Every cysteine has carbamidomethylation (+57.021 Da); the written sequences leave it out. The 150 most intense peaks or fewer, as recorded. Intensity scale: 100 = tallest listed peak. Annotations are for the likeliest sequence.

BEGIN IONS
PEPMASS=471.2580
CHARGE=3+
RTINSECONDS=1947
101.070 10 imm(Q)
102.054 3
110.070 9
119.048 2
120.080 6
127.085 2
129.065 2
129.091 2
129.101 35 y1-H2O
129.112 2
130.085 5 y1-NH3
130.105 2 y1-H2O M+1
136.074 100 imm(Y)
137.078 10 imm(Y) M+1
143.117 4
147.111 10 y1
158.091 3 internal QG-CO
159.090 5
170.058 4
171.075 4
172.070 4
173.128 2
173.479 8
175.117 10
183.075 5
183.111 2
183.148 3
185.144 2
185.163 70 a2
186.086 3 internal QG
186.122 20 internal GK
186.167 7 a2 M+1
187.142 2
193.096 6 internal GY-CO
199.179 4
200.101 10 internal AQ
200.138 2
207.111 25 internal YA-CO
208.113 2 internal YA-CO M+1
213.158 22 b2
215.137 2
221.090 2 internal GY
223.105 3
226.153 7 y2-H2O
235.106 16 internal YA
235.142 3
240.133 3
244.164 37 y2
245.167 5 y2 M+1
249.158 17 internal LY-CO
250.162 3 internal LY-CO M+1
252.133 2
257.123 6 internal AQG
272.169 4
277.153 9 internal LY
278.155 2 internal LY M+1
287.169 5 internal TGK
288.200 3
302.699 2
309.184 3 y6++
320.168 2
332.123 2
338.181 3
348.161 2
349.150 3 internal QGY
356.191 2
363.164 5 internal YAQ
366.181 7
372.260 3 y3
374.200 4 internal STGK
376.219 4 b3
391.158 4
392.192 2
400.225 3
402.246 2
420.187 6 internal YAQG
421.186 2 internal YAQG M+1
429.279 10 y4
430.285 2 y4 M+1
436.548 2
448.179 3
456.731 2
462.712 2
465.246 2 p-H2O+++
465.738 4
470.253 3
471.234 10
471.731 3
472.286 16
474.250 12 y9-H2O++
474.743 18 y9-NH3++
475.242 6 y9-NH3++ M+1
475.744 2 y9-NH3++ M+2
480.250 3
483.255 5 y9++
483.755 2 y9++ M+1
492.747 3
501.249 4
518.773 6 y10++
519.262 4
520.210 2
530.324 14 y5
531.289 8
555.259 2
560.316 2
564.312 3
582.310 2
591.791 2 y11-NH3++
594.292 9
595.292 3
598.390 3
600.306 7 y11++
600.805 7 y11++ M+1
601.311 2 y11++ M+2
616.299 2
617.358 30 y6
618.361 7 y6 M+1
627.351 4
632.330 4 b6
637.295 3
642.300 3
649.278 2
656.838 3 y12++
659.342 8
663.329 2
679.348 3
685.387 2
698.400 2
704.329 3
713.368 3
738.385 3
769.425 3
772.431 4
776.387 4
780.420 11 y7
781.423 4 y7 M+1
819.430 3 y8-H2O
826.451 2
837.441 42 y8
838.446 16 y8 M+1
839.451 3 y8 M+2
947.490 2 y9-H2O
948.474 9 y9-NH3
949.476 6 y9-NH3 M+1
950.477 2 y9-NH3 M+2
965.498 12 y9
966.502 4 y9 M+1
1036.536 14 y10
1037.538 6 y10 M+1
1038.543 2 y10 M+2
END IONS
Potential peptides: {"VLYAQGYSTGKPK": "99%"}
Modified residues: none; Formula: C65H102N16O19; Calculated mass: 1410.7507 Da; Mass error: +1.0 ppm; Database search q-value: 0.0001; From protein: Microsomal glutathione S-transferase 3 (H4Q32_015161, A0ABQ8LNP9); Residues: 54-66; Species: Labeo rohita; Measured neutral mass: 1410.752 Da

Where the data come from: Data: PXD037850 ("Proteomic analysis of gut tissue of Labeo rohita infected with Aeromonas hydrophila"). Organism(s): Labeo rohita. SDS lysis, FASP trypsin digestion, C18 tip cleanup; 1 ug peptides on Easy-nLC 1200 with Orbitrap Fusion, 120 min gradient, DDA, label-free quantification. Conditions of this sample: material: intestine tissue; treatment: vehicle (PBS injection); time: 48 hours post infection. The protease here was trypsin. The spectra come from Orbitrap Fusion, and fragmentation was by HCD.